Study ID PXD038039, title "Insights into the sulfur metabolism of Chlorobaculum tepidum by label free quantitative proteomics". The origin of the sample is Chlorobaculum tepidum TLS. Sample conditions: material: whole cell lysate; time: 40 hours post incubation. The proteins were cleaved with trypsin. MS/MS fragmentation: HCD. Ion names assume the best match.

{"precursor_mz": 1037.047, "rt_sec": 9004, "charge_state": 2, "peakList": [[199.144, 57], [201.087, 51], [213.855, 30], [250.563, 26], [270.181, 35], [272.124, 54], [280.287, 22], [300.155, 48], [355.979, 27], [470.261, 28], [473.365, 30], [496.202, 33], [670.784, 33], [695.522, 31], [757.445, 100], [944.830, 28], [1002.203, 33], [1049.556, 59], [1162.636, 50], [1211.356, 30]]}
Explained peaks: y7 at 757.445, y9 +YE at 1049.556, y10 +L at 1162.636, b2 +VV at 199.144, b3 +A at 270.181, b5 +EA at 470.261, int(AE) at 201.087, int(AEA) at 272.124, int(VAE) at 300.155
Proposed peptide: VVAEAPGTWLYEPDTAIIK 90%
Monoisotopic mass: 2072.0830 Da
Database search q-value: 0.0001
Source protein: THUMP-like domain-containing protein (CT0100, Q8KG68)
Protein positions: 273-291
Species: Chlorobaculum tepidum
Precursor neutral mass: 2072.079 Da
Order not shown by the fragments: E4-A5, P6-W9, Y11-E12, P13-K19